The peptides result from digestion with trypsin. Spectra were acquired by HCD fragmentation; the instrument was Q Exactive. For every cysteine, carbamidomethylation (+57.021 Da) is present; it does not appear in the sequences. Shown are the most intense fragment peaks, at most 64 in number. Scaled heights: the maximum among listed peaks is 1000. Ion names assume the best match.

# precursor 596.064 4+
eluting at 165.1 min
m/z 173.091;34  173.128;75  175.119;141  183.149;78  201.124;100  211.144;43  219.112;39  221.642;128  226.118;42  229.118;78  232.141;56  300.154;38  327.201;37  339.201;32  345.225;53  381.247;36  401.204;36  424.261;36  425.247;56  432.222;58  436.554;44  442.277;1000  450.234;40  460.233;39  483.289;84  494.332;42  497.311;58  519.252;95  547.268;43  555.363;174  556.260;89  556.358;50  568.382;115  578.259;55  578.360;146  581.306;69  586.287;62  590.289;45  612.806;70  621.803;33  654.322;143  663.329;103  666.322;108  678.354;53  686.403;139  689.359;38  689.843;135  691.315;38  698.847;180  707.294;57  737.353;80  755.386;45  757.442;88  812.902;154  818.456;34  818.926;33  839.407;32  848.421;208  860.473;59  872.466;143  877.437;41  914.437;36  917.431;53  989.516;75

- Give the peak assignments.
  {"175.119": "y1", "232.141": "y2", "345.225": "y3", "442.277": "y4", "221.642": "y4++", "555.363": "y5", "686.403": "y6", "757.442": "y7", "872.466": "y8", "581.306": "b5", "678.354": "b6", "556.260": "b10++", "612.806": "b11++", "663.329": "b12++", "698.847": "b13++", "755.386": "b14++", "812.902": "b15++", "848.421": "b16++", "425.247": "y4-NH3", "654.322": "b12-H2O++", "689.843": "b13-H2O++", "173.091": "int(TA)", "183.149": "int(IP-CO)", "201.124": "int(ID-CO)", "211.144": "int(IP)", "229.118": "int(ID)", "300.154": "int(AID)", "381.247": "int(IPIG)", "401.204": "int(TAID)"}

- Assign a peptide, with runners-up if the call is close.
  1) KSVHEPM[+15.9949]QTGITAIDAMIPIGR | 99%

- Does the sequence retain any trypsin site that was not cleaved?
  The number of missed sites is 1: after K1.

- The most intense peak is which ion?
  What appears at m/z 442.277 is y4, namely the last 4 residues (PIGR), charge 1+.

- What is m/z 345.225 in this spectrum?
  mz=345.225; ion=y3; description=the last 3 residues (IGR), charge 1+